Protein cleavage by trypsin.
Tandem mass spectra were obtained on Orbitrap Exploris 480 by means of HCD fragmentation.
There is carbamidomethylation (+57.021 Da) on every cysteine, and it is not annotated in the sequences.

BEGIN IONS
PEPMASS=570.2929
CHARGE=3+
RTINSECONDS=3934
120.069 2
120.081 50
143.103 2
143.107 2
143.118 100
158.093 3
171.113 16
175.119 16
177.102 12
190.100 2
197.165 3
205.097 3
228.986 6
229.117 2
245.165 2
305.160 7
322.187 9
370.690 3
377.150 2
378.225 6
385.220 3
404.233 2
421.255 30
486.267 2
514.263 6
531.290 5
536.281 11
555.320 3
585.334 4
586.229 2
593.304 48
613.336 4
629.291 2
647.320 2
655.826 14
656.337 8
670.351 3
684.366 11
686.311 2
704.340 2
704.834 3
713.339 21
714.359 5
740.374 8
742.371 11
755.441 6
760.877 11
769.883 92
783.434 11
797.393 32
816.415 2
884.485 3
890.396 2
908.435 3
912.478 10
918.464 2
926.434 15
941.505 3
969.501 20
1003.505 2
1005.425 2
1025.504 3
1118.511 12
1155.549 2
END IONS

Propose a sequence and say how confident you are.
GILDREVEGFGDVFR - 99%

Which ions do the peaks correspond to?
| m/z | ion |
|---|---|
| 143.118 | a2 |
| 769.883 | y13++ |
| 120.081 | imm. F |
| 593.304 | y5 |
| 797.393 | y7 |
| 421.255 | y3 |
| 713.339 | y12++ |
| 969.501 | b9 |
| 171.113 | b2 |
| 175.119 | y1 |
| 926.434 | y8 |
| 655.826 | y11++ |
| 177.102 | internal GF-CO |
| 783.434 | b7 |
| 684.366 | b6 |
| 536.281 | y4 |
| 760.877 | y13-H2O++ |
| 912.478 | b8 |
| 322.187 | y2 |
| 740.374 | y6 |
| 305.160 | y2-NH3 |
| 755.441 | a7 |
| 514.263 | internal LDRE |
| 158.093 | y1-NH3 |
| 704.834 | y12-NH3++ |
| 205.097 | internal GF |
| 1025.504 | y9 |
| 941.505 | a9 |
| 555.320 | b5 |
| 385.220 | internal LDR |
| 370.690 | y6++ |
| 884.485 | a8 |
| 229.117 | internal LD |
| 647.320 | y11-NH3++ |
| 404.233 | y3-NH3 |
| 704.340 | y12-H2O++ |

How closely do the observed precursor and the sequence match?
Theoretical m/z = 570.2933, thus error = -0.7 ppm.

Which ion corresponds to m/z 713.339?
You are looking at y12++ at m/z 713.339, which corresponds to the last 12 residues (DREVEGFGDVFR), charge 2+.